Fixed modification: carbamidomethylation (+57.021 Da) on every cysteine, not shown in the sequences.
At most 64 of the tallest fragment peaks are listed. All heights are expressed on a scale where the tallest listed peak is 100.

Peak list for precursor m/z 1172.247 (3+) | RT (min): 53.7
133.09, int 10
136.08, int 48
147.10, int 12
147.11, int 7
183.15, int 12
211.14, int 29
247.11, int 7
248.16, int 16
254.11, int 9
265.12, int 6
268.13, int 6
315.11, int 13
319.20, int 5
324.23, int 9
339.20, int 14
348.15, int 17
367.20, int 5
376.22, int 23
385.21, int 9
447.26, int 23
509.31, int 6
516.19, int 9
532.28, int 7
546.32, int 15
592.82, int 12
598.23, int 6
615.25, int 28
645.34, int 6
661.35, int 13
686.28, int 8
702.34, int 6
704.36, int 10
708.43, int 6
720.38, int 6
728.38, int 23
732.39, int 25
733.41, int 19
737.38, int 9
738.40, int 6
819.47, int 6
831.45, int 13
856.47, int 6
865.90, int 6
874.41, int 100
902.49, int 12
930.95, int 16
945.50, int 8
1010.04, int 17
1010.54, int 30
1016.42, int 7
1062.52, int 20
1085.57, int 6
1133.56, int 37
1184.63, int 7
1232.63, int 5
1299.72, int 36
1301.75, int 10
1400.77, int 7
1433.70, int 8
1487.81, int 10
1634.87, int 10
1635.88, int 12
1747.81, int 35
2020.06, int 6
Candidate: YTTPLQGLAGTVSTTYLPGCSNVACAVADVAGATK (confidence 99%)
Formula: C151H244N40O52S2
Matched intensity: 61%
Bond coverage: 19 of 34
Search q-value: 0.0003
Precursor neutral mass: 3513.719 Da
Annotated peaks: 136.08 [Imm-Y], 147.11 [y1], 247.11 [b2-18], 248.16 [y2], 265.12 [b2], 315.11 [internal PGC], 319.20 [y3], 339.20 [internal PLQ], 348.15 [b3-18], 376.22 [y4], 385.21 [internal VADV], 447.26 [y5], 509.31 [internal PLQGL], 516.19 [internal PGCSN], 546.32 [y6], 615.25 [internal PGCSNV], 661.35 [y7], 704.36 [b6], 732.39 [y8], 831.45 [y9], 865.90 [y18-17^2+], 874.41 [y18^2+], 902.49 [y10], 930.95 [y19^2+], 945.50 [b9], 1062.52 [y11], 1085.57 [b11-18], 1133.56 [y12], 1184.63 [b12-18], 1232.63 [y13], 1433.70 [y15], 1747.81 [y18]
Probably mixed in: LPIPSTVFSTPGALIDSGTVITR, 2+, precursor 1171.65. Ions: 211.14 [b2], 324.23 [b3], 1299.72 [y13], 1400.77 [y14], 1487.81 [y15], 1634.87 [y16]

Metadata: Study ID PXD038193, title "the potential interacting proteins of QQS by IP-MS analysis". Organism: Arabidopsis thaliana. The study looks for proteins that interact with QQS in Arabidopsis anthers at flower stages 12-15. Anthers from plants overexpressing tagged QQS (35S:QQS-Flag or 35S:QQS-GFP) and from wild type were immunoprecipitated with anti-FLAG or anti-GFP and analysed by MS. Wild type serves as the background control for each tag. Conditions of this sample: material: anthers; time: flower stage 12-15; genotype: wild type; extract: anti-FLAG immunoprecipitation. Enzyme used for proteolysis: trypsin. Instrument used: LTQ. Fragmentation used: HCD.